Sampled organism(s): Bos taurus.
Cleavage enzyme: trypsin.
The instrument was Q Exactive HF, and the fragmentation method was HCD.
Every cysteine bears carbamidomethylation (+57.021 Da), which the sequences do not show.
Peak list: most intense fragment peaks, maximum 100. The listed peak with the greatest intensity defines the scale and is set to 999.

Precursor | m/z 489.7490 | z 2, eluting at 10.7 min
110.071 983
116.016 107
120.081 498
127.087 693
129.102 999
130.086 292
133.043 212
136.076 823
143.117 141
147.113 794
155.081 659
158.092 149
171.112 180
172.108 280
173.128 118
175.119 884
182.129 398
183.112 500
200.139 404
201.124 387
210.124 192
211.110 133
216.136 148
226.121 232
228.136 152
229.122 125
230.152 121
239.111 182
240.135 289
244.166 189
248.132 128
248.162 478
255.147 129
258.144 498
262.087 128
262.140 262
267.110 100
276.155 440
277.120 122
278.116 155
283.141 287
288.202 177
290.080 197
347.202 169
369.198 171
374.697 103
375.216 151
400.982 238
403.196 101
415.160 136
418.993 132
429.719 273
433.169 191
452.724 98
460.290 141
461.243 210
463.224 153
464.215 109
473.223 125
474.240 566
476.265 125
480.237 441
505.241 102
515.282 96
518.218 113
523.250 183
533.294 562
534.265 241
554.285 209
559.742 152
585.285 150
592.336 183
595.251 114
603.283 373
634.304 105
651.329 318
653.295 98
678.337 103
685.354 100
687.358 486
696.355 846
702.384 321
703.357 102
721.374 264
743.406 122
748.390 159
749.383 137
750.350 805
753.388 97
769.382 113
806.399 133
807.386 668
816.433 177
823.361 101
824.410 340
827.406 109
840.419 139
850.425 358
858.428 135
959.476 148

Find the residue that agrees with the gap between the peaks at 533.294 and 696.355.
The interval measures 163.061 and matches tyrosine (Y), residue mass 163.063.

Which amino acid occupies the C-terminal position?
Lysine, K.

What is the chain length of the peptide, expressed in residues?
It has 9 residues.

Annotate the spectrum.
y(1) (147.113); y(2) (276.155); y(4) (476.265); y(5) (533.294); y(6) (696.355); y(7) (824.410); y(8)^2 (461.243); b(2) (155.081); b(3) (283.141); y(1)-H2O (129.102); y(1)-NH3 (130.086); y(2)-H2O (258.144); y(5)-H2O (515.282); y(6)-H2O (678.337); y(7)-H2O (806.399); y(7)-NH3 (807.386); y(8)-NH3^2 (452.724); a(2) (127.087); a(3) (255.147); imm. Y (136.076)

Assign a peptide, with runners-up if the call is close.
GPQYGTVEK (very strong)

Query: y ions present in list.
y1, y2, y4, y5, y6, y7 and y8.